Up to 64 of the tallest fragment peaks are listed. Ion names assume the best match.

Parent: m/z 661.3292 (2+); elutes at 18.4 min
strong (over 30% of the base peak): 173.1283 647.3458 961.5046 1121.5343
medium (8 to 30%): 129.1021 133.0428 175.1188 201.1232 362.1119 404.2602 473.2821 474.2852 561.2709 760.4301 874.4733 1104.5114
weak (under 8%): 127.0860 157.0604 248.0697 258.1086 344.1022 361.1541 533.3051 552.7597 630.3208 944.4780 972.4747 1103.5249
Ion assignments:
173.1283 a2
1121.5343 y9
961.5046 y8
647.3458 y5
133.0428 imm. C(cam)
175.1188 y1
874.4733 y7
201.1232 b2
561.2709 y9^2
760.4301 y6
1104.5114 y9-17
362.1119 internal C[Carbamidomethyl]SN
404.2602 y3
248.0697 internal C[Carbamidomethyl]S
344.1022 internal C[Carbamidomethyl]SN-18
361.1541 b3
944.4780 y8-17
552.7597 y9-17^2
630.3208 y5-17
1103.5249 y9-18
533.3051 y4
Proposed peptide: TVC[Carbamidomethyl]SNINETKR
Confidence: very strong
Modifications: carbamidomethylation on C3
Molecular formula: C52H92N18O20S
Theoretical neutral mass: 1320.6456 Da
Explained intensity: 89%
Bonds covered: 8 of 10
Protein match: Phosphatidylinositol 3,4,5-trisphosphate-dependent Rac exchanger 1 protein (PREX1, Q8TCU6)
Species: Homo sapiens

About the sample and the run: Organism of origin: Homo sapiens. Sample conditions: clinical group: histologically normal; time: adult; material: spinal cord; extract: basic reversed-phase peptide fractionation; method: basic reversed-phase fractionation, LTQ Orbitrap Elite; fraction: 15. The digesting enzyme was trypsin. The experiment used HCD for fragmentation.